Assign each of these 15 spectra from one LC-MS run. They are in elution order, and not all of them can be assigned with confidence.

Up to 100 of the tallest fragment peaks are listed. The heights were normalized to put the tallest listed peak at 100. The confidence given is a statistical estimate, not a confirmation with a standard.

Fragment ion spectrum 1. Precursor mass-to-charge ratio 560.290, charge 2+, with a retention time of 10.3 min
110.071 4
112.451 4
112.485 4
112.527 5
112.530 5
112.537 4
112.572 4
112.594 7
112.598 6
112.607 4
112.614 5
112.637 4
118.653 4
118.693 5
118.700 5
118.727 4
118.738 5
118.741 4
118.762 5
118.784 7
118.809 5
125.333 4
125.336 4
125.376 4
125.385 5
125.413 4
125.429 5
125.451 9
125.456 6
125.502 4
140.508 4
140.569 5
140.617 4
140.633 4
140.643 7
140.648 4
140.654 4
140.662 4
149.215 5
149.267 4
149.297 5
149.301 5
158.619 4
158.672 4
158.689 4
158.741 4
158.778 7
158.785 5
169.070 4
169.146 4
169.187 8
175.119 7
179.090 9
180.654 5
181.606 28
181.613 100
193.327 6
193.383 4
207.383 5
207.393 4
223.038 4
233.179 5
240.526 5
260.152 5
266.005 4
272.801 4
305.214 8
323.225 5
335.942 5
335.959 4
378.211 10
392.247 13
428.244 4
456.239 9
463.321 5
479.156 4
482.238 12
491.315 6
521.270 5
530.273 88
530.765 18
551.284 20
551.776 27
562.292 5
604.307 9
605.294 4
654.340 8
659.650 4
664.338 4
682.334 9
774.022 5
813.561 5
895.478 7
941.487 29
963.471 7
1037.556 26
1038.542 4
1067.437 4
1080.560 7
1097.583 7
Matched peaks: none
Top hit: not identified

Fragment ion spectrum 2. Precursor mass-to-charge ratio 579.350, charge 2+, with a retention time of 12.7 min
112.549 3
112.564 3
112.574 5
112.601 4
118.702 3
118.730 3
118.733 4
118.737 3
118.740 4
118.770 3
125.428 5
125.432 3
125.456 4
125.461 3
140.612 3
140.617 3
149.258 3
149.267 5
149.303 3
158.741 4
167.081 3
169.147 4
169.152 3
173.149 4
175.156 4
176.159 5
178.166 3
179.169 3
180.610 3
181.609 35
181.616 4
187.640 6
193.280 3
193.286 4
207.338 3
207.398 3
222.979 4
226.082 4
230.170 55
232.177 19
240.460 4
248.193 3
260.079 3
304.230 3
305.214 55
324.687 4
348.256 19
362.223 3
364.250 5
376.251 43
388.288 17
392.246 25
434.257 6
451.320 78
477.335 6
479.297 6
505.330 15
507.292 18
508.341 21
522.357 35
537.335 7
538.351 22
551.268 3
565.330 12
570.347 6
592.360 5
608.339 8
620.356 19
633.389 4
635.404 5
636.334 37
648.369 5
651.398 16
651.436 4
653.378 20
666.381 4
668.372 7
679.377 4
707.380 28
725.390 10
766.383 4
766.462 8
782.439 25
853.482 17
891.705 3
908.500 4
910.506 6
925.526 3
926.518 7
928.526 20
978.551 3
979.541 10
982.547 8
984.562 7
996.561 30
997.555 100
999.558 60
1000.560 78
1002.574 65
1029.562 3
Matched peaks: none
Top hit: no reliable match

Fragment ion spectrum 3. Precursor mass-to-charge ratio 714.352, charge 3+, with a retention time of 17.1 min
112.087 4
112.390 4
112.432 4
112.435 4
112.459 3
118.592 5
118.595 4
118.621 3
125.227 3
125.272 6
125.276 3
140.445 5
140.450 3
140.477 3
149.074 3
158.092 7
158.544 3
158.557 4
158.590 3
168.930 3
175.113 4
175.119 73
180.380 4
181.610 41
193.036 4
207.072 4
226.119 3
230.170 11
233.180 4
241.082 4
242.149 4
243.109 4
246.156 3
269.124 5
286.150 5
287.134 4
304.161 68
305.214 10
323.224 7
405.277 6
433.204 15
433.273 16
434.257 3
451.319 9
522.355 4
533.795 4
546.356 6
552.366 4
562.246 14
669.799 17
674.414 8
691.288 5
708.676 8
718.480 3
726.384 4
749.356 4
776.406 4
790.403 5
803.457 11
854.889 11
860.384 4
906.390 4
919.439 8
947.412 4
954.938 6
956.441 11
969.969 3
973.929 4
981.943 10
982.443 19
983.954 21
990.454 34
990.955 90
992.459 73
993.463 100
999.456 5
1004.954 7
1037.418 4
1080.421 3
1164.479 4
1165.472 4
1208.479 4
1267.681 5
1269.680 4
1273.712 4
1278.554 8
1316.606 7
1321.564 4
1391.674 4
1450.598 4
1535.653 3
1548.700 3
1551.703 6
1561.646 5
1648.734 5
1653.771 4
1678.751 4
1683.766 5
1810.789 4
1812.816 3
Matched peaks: none
Top hit: unidentified

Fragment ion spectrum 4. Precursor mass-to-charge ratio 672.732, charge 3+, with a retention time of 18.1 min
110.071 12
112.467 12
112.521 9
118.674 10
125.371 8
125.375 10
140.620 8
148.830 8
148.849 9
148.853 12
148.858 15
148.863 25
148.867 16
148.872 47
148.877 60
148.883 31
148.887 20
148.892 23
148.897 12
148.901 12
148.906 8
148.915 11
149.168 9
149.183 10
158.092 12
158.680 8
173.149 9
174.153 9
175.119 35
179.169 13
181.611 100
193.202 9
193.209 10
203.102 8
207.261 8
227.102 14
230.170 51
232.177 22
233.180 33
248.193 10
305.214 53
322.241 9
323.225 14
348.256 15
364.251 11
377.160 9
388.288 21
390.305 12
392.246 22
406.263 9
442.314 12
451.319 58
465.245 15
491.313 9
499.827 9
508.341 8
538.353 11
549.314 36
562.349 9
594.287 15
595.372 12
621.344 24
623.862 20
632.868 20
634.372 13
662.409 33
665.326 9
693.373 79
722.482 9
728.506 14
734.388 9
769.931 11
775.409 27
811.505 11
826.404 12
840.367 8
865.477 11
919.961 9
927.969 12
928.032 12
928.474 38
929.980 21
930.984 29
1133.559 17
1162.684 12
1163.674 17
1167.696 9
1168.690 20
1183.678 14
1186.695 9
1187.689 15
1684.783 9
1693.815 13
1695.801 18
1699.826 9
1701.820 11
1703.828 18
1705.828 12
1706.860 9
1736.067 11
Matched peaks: 305.214 is whole tag, 364.251 is a1, 392.246 is b1, 442.314 is y2++, 451.319 is y1, 491.313 is b2, 499.827 is y3++, 662.409 is y6++, 693.373 is b4, 1133.559 is b8
Top hit: (tmtpro)-SVSDPVEDK(tmtpro)K(tmtpro)
Estimated probability: 80%
Other possibilities: other - 20%

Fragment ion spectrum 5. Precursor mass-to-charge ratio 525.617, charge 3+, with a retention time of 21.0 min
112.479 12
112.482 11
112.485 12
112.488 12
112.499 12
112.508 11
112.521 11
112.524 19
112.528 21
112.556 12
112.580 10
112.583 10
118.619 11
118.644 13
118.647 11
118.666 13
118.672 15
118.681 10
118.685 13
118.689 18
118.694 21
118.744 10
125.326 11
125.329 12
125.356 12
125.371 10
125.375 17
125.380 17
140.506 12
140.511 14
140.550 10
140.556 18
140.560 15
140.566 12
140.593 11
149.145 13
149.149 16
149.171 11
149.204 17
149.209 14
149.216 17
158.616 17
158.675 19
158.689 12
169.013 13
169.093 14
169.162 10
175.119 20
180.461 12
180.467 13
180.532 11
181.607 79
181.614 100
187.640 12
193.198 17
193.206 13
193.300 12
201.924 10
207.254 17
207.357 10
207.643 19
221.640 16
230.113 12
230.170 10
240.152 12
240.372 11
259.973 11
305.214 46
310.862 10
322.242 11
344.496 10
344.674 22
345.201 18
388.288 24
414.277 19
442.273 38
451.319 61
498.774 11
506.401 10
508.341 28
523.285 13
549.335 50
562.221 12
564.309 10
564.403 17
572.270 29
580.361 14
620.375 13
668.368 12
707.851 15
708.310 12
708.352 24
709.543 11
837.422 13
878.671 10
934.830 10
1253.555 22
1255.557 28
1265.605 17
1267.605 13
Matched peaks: none
Top hit: no confident match

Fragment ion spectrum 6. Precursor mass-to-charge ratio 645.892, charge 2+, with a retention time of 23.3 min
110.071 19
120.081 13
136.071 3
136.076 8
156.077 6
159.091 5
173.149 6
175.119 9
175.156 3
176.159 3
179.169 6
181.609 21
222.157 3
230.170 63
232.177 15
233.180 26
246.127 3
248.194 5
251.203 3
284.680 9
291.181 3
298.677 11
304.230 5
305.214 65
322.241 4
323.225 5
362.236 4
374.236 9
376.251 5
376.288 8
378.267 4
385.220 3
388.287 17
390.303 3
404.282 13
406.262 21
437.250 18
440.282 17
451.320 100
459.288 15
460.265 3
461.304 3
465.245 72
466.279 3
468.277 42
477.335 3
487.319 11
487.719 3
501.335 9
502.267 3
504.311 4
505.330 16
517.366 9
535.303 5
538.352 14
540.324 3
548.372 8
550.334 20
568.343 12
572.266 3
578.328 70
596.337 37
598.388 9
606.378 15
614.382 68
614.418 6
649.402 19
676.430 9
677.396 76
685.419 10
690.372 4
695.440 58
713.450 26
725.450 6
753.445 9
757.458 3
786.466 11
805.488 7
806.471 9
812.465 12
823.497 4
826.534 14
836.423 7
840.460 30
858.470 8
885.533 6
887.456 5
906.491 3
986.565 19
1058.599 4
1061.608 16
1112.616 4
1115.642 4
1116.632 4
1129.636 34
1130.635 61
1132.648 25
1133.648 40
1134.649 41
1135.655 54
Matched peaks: none
Top hit: no peptide assigned

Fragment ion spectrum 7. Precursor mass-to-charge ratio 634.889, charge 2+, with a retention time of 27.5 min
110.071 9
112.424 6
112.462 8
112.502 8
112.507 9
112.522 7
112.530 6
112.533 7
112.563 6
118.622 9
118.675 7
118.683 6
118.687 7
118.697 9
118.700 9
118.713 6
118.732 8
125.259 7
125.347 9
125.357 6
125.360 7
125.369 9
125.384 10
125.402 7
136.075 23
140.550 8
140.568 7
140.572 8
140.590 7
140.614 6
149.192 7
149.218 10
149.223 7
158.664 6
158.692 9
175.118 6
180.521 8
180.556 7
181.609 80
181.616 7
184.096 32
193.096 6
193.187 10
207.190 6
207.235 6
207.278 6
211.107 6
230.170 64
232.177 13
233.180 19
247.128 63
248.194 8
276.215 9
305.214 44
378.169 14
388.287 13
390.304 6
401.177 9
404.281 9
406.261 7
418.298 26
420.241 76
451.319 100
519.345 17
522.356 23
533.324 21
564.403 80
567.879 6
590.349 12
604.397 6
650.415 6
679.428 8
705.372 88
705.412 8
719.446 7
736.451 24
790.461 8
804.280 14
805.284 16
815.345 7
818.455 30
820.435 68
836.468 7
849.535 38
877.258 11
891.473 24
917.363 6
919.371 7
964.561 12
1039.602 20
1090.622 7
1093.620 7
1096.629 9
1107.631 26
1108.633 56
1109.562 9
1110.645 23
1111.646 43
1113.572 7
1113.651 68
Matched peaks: none
Top hit: none found

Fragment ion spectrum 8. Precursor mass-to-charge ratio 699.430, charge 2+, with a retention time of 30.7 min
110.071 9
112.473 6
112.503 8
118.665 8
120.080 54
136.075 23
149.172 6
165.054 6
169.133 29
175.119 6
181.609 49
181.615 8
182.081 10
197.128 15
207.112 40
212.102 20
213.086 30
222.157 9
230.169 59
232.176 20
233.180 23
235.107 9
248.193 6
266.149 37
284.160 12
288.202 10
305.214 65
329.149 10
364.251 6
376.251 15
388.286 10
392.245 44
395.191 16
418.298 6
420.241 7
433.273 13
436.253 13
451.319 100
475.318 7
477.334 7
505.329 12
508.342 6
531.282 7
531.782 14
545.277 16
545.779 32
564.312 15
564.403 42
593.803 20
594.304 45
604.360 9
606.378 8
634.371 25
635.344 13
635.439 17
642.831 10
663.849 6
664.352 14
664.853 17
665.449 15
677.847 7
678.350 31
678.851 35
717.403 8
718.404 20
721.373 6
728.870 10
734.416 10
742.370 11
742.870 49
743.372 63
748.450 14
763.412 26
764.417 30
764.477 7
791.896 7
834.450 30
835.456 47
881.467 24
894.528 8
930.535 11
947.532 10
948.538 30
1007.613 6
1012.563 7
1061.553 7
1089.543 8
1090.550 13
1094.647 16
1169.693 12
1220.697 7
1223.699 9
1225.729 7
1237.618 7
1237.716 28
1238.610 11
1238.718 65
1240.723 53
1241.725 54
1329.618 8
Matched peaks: 305.214 is whole tag, 364.251 is a1, 392.245 is b1, 451.319 is y1, 477.334 is a2, 505.329 is b2, 564.403 is y2, 606.378 is a3, 634.371 is b3, 635.439 is y3, 763.412 is b4, 764.477 is y4, 834.450 is b5, 947.532 is b6
Top hit: (tmtpro)-SLEEALK(tmtpro)
Estimated probability: 80%
Other possibilities: other - 20%

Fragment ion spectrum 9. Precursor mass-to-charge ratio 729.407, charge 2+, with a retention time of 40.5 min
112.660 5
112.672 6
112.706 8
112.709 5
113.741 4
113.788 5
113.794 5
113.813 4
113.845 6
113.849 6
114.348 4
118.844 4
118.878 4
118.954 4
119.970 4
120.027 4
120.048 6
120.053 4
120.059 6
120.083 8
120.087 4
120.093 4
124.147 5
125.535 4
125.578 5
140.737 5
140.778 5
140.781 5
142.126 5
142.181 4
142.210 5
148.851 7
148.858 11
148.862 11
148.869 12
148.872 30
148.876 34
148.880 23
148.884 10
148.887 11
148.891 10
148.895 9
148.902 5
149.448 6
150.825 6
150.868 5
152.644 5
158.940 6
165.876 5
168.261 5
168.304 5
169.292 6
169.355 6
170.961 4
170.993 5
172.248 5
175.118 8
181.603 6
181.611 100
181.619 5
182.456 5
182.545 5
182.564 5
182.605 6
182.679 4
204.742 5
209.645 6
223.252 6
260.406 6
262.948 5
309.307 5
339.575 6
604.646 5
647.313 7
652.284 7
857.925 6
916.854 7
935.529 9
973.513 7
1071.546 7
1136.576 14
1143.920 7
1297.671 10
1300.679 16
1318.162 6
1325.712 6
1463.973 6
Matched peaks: none
Top hit: no peptide assigned

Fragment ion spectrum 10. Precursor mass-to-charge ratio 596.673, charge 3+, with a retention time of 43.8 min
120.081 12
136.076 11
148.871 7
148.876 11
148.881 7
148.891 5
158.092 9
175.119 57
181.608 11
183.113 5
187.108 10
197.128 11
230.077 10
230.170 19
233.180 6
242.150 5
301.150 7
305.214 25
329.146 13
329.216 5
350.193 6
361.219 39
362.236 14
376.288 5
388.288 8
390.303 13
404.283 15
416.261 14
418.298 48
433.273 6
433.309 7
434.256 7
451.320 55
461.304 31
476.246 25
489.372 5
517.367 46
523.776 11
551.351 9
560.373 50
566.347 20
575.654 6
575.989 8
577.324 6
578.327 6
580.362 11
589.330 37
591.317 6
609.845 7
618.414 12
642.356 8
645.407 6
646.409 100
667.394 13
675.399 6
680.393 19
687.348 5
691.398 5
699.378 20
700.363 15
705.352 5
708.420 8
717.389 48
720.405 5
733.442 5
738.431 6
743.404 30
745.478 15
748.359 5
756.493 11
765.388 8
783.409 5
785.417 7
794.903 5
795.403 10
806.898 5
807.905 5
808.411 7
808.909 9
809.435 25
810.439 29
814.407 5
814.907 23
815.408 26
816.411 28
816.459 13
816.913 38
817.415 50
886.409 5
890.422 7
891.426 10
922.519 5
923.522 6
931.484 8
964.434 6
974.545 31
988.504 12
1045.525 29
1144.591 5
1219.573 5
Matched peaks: 120.081 is F immonium, 305.214 is whole tag, 376.288 is a1, 404.283 is b1, 433.309 is y1-H2O, 451.320 is y1, 551.351 is b2, 566.347 is y2, 667.394 is y3, 680.393 is b3, 738.431 is y4, 809.435 is b4, 922.519 is b5
Top hit: (tmtpro)-VFEELQATDK(tmtpro)
Estimated probability: 90%
Other possibilities: none
Likely co-fragmented peptide: (tmtpro)-LVEVGGDVQLDSVR, charge 3, m/z 597.34; its peaks: 175.119 is y1, 361.219 is y3, 476.246 is y4, 517.367 is b2, 589.330 is y5, 646.409 is b3, 717.389 is y6, 745.478 is b4, 816.459 is y7, 931.484 is y8, 974.545 is b7, 988.504 is y9, 1045.525 is y10, 1144.591 is y11

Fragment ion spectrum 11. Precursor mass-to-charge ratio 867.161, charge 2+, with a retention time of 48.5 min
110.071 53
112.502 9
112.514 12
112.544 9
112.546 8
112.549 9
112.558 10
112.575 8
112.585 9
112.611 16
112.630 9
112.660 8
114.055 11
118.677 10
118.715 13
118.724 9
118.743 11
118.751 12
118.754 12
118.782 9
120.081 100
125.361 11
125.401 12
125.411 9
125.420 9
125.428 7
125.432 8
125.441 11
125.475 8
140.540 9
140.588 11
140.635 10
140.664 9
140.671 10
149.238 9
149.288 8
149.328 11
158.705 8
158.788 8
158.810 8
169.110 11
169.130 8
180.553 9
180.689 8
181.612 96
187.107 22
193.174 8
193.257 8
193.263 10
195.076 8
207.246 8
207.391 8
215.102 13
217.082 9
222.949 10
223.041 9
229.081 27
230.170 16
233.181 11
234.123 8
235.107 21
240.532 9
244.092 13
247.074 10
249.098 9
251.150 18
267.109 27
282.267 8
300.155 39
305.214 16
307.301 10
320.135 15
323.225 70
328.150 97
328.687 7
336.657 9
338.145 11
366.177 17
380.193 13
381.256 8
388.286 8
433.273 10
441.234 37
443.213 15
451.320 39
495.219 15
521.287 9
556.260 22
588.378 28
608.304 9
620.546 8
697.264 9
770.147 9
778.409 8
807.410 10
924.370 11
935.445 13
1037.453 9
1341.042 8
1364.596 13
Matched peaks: none
Top hit: no peptide assigned

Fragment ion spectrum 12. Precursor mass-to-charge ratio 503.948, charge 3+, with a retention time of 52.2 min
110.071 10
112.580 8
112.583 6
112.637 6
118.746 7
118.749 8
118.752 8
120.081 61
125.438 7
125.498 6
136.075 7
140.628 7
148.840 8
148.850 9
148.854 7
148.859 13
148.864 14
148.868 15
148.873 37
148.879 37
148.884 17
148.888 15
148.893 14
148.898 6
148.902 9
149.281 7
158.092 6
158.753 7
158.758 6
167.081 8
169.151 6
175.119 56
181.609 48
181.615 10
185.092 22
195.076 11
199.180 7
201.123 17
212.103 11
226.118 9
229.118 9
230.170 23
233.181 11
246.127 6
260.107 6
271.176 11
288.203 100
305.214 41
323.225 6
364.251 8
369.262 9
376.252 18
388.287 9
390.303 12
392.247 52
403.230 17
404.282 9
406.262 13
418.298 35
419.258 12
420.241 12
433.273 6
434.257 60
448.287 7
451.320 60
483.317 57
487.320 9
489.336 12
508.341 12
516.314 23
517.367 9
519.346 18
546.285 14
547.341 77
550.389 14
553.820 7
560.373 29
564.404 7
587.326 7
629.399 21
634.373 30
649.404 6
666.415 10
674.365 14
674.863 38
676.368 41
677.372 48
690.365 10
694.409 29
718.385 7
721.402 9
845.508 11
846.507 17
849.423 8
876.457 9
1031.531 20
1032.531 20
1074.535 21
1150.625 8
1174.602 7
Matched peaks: 158.092 is y1-NH3, 175.119 is y1, 271.176 is y2-NH3, 288.203 is y2, 305.214 is whole tag, 364.251 is a1, 392.247 is b1, 403.230 is y3, 487.320 is b2-H2O, 516.314 is y4, 629.399 is y5, 634.373 is b3, 721.402 is b4, 876.457 is y7
Top hit: (tmtpro)-SLESC(cam)LLDLR
Estimated probability: 98%
Other possibilities: none

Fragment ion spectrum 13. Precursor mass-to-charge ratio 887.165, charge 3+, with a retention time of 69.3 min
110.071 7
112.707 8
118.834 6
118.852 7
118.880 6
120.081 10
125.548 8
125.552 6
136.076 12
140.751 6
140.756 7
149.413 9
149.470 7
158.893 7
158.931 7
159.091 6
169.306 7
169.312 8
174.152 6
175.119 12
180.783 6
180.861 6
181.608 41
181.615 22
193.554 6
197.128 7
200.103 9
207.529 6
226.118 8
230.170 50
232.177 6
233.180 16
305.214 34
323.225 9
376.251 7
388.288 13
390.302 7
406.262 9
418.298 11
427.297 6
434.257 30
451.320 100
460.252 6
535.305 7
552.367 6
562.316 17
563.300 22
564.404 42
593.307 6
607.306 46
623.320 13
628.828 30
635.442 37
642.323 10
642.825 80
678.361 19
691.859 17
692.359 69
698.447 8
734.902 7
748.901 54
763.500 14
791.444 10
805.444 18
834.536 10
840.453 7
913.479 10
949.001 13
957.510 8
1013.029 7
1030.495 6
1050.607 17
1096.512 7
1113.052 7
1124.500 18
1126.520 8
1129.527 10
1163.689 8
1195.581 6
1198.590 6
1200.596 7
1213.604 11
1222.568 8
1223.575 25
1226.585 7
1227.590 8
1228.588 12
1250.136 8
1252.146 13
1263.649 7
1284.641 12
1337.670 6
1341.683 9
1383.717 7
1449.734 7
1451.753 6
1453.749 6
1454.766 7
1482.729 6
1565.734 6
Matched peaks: none
Top hit: unknown

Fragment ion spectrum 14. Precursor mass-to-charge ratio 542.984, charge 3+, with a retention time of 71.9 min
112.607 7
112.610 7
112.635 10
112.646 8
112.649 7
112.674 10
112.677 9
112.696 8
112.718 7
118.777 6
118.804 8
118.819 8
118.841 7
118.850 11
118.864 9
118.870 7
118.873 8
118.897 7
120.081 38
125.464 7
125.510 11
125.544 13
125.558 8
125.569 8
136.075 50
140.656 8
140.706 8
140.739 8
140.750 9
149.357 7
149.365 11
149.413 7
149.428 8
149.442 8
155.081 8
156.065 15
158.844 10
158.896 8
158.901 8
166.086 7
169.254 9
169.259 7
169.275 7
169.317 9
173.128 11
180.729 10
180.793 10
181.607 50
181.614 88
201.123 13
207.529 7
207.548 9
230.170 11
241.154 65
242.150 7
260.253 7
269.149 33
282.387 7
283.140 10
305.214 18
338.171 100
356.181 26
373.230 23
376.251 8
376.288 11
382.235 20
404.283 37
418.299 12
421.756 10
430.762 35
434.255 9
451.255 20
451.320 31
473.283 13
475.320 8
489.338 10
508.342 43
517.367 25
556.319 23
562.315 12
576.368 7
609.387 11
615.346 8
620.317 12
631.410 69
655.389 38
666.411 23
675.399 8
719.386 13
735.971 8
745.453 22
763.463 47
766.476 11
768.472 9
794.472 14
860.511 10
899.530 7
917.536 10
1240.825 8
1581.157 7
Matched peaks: none
Top hit: no reliable match

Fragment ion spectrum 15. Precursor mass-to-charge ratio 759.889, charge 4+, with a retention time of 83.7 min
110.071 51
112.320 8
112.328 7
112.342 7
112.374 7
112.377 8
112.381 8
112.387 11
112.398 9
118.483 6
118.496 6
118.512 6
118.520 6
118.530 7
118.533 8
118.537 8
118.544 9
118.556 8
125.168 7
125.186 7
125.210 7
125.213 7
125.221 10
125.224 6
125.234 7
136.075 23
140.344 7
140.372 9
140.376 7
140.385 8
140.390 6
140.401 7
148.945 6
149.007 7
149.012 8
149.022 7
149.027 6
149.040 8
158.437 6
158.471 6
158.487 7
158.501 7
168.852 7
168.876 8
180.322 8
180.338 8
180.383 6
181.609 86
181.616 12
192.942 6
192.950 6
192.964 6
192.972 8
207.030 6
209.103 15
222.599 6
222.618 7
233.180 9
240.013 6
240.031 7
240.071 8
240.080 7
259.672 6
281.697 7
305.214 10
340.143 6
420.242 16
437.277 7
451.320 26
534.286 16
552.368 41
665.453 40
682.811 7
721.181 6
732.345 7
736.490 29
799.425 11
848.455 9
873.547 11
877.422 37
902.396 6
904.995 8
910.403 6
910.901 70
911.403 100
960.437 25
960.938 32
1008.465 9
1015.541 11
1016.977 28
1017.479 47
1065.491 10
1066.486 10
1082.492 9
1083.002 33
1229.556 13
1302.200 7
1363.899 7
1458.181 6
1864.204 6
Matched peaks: none
Top hit: unassigned

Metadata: The sample comes from Homo sapiens. Conditions of this sample: material: Merkel cell carcinoma cells. Digested with trypsin. Note that the data were acquired on Orbitrap Eclipse with HCD fragmentation.